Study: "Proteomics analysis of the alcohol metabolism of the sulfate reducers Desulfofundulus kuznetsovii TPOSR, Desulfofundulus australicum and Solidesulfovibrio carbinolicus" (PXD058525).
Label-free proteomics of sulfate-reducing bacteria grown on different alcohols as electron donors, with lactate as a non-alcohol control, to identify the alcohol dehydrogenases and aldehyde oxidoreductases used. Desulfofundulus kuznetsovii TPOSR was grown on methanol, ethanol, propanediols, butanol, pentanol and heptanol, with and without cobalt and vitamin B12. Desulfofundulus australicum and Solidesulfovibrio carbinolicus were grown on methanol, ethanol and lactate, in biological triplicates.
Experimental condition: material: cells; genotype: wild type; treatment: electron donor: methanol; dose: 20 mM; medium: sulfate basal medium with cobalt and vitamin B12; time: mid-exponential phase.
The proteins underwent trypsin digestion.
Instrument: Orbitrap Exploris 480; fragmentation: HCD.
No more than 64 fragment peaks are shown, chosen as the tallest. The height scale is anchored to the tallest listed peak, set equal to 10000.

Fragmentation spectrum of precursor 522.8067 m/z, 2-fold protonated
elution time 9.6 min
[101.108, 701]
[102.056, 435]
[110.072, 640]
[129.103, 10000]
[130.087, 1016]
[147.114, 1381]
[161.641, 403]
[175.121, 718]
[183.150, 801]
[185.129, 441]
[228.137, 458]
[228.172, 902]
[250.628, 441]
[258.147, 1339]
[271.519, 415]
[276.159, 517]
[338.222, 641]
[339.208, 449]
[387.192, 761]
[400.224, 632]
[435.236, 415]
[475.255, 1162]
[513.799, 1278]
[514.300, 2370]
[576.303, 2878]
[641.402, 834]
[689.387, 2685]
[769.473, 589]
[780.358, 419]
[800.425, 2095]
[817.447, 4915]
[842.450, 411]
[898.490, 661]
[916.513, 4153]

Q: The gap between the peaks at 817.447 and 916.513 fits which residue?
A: The distance between the peaks is 99.066, which fits the residue mass of valine (V), 99.068.

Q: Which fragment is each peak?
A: 147.114 y1 +K, 276.159 y2 +E, 475.255 y4 +AQ, 576.303 y5 +T, 689.387 y6 +I, 817.447 y7 +Q, 916.513 y8 +V, 228.172 b2 +KV, 641.402 b6, 129.103 y1-H2O, 130.087 y1-NH3, 258.147 y2-H2O, 387.192 y3-NH3, 800.425 y7-NH3, 400.224 y7-H2O++, 338.222 b3-H2O, 339.208 b3-NH3, 101.108 a1, 513.799 parent-H2O++, 514.300 parent-NH3++, 228.137 internal VQ, 102.056 imm E

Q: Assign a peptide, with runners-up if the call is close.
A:
1) KVQITAQEK - very strong, 99%